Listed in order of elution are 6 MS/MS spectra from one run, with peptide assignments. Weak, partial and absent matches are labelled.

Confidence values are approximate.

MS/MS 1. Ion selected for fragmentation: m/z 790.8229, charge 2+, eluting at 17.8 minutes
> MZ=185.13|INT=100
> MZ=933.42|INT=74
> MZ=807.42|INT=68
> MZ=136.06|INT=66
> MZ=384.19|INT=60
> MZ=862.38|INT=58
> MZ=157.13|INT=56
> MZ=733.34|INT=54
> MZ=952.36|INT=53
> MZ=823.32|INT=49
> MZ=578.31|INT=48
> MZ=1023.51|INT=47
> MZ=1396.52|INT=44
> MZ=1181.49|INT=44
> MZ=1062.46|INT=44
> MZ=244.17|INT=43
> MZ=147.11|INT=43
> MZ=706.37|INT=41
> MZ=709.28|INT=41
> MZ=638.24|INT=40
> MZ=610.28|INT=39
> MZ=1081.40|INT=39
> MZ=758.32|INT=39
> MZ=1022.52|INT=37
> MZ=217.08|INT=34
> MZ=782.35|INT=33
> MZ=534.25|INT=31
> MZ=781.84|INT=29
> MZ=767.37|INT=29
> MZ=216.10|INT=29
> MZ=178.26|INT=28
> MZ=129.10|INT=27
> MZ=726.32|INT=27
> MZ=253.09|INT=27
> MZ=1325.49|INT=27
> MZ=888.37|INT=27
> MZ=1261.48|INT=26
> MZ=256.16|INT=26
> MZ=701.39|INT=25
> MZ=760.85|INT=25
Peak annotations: 147.11 (y1 +K), 638.24 (y5), 709.28 (y6 +A), 823.32 (y7 +N), 952.36 (y8 +E), 1081.40 (y9 +E), 1325.49 (y11 +DE), 1396.52 (y12 +A), 185.13 (b2 +LA), 256.16 (b3 +A), 758.32 (b7), 129.10 (y1-H2O), 888.37 (y8-CH4SO), 1261.48 (y11-CH4SO), 157.13 (a2)
Candidates:
  LAADEEENADN(+0.98)NM(+15.99)K, 55%
  LAADEEENADNN(+0.98)M(+15.99)K, 40%
Same sequence; the site is what is uncertain.
Protein: Transferrin receptor protein 1 (Tfrc, Q62351)
Residues: 40-53

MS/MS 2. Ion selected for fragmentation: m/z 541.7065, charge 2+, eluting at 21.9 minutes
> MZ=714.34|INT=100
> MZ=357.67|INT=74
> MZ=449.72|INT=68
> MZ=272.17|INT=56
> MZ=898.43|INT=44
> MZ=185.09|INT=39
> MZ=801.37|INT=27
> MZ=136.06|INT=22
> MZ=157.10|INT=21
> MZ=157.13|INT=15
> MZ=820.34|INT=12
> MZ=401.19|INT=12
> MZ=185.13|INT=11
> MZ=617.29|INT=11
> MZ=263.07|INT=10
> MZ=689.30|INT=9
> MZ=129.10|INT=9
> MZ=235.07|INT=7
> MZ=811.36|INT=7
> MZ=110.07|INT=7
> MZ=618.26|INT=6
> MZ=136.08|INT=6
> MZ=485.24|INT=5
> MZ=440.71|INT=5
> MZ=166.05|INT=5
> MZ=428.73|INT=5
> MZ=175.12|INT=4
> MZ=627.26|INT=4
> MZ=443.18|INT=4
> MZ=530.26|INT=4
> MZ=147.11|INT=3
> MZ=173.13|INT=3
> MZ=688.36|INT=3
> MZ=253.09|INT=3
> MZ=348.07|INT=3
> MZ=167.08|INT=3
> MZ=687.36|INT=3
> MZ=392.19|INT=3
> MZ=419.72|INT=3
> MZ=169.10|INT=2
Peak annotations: 175.12 (y1 +R), 272.17 (y2 +P), 618.26 (y5 +AC(+57.02)D), 689.30 (y6 +A), 820.34 (y7 +M), 263.07 (b2 +N(+0.98)M(+15.99)), 235.07 (a2)
Candidates:
  N(+0.98)M(+15.99)MAAC(+57.02)DPR, 98%
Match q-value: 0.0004

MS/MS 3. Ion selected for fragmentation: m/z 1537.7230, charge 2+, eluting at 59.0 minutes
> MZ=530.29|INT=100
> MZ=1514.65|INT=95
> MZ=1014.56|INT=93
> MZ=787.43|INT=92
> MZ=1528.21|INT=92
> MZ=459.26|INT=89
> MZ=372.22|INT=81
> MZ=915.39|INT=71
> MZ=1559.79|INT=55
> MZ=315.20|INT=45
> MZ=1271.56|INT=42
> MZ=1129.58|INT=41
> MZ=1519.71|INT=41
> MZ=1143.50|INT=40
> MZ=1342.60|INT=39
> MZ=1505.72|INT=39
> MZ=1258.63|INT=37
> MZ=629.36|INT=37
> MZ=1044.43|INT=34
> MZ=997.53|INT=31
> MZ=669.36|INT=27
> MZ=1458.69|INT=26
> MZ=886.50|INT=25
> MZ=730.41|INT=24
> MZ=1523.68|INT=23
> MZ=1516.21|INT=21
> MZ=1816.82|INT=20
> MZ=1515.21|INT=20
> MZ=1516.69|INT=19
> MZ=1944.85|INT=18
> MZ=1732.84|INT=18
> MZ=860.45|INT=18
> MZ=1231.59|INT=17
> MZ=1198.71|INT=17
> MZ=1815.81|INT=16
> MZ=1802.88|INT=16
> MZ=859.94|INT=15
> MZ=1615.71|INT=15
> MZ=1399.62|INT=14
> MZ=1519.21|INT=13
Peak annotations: 315.20 (y3 +PAK), 372.22 (y4 +G), 459.26 (y5 +S), 530.29 (y6 +A), 629.36 (y7 +V), 730.41 (y8 +T), 787.43 (y9 +G), 886.50 (y10 +V), 1014.56 (y11 +Q), 1129.58 (y12 +D), 1258.63 (y13 +E), 1559.79 (y16 +TTV), 1802.88 (y19 +AGD), 915.39 (b9), 1044.43 (b10 +E), 1143.50 (b11 +V), 1271.56 (b12 +Q), 1342.60 (b13 +A), 1399.62 (b14 +G), 1514.65 (b15 +D), 1815.81 (b18 +TTV), 1944.85 (b19 +E), 997.53 (y11-NH3), 1528.21 (p-H2O++), 1816.82 (b18 iso1)
Candidates:
  GTGGNQREDEVQAGDTTVEDQVGTVASGPAK at M+1, 99%
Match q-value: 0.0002
Protein: Leucine-rich repeat flightless-interacting protein 1 (Lrrfip1, Q3UZ39)
Residues: 402-432

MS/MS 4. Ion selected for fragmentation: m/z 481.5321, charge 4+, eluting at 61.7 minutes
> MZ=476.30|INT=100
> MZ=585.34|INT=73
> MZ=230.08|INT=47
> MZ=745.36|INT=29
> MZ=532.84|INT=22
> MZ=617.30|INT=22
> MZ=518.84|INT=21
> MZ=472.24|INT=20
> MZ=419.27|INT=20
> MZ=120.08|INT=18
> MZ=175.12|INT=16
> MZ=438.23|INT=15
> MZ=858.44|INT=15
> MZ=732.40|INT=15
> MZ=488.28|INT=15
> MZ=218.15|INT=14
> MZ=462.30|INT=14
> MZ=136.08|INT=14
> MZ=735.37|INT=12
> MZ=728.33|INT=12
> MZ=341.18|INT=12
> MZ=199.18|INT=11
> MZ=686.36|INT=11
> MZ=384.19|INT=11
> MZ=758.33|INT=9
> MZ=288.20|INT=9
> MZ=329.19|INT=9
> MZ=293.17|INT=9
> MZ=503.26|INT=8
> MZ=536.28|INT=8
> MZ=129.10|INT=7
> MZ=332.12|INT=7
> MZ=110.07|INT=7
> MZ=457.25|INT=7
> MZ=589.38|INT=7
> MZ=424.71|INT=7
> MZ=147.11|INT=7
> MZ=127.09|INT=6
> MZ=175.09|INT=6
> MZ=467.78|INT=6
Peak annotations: 175.12 (y1 +R), 503.26 (y4 +AQE), 617.30 (y5 +N), 745.36 (y6 +Q), 858.44 (y7 +L), 419.27 (b7++), 476.30 (b8++ +N), 532.84 (b9++ +I), 589.38 (b10++ +L), 728.33 (y6-NH3), 467.78 (b8-NH3++)
Candidates:
  RRVVLVNNILQNAQER at M+1, 90%
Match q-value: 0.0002
Protein: SNARE-associated protein Snapin (Snapin, Q9Z266)
Residues: 90-105

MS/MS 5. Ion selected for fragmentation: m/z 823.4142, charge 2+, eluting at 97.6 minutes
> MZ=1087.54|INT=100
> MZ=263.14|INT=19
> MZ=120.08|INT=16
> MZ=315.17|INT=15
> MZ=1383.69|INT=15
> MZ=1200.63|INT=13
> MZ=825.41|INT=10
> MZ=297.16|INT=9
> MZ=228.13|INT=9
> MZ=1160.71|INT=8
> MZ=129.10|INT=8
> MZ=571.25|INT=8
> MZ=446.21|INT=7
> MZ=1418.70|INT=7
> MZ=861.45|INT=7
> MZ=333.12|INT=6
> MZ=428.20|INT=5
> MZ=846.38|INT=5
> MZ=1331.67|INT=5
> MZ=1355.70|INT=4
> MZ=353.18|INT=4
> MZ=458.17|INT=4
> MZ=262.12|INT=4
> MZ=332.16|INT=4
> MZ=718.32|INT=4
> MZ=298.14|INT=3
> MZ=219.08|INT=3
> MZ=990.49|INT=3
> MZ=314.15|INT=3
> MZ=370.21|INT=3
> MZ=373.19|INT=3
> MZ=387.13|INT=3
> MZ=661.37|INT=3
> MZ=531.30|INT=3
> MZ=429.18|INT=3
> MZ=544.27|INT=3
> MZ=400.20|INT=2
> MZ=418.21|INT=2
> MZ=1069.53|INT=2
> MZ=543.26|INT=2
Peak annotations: 263.14 (y2 +PF), 661.37 (y5 +RLE), 861.45 (y7 +AE), 990.49 (y8 +E), 1087.54 (y9 +P), 544.27 (y9++), 1200.63 (y10 +L), 1331.67 (y11 +M), 1418.70 (y12 +S), 228.13 (b2 +LN), 315.17 (b3 +S), 446.21 (b4 +M), 1383.69 (b12), 1069.53 (y9-H2O), 297.16 (b3-H2O), 298.14 (b3-NH3), 428.20 (b4-H2O), 429.18 (b4-NH3), 418.21 (a4), 1355.70 (a12), 219.08 (internal SM), 314.15 (internal SML-H2O), 332.16 (internal SML), 333.12 (internal NSM), 120.08 (immonium F)
Candidates:
  LNSMLPEAERLEPF, 99%
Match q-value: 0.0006
Protein: BLOC-1-related complex subunit 5 (Borcs5, Q9D920)
Residues: 173-186
Specificity: one end was not made by the enzyme

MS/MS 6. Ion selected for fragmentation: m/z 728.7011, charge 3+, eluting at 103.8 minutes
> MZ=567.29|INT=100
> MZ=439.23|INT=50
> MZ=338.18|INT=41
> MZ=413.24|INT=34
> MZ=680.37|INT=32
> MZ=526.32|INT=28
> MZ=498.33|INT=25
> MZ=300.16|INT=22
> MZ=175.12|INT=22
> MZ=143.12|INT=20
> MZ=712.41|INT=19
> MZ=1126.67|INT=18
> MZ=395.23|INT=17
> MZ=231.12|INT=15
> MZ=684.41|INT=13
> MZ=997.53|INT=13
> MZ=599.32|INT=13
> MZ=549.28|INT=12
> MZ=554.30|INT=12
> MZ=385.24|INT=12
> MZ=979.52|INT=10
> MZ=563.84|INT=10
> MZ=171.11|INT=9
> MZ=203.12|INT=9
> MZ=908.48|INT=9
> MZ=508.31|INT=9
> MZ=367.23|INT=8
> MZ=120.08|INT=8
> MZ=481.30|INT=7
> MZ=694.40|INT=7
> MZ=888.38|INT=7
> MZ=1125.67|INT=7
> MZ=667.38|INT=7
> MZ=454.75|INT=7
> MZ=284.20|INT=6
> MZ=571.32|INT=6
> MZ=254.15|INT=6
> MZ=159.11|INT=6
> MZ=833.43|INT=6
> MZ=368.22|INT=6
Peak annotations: 175.12 (y1 +R), 338.18 (y2 +Y), 439.23 (y3 +T), 567.29 (y4 +Q), 680.37 (y5 +I), 888.38 (y7 +GC(+47.98)), 171.11 (b2 +GL), 997.53 (b11), 549.28 (y4-H2O), 908.48 (b10-H2O), 979.52 (b11-H2O), 143.12 (a2)
Candidates:
  GLGGAVQELTALSVGC(+47.98)IQTYR, 40%

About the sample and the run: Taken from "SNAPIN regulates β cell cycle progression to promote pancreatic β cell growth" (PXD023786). Organism(s): Mus musculus. Sample details: strain: Min6; material: pancreatic beta cell line cells; treatment: anti-Flag pull-down; extract: Flag immunoprecipitation eluate. Protease used: trypsin. The fragmentation method was HCD, and the measurements were made on Orbitrap Fusion Lumos.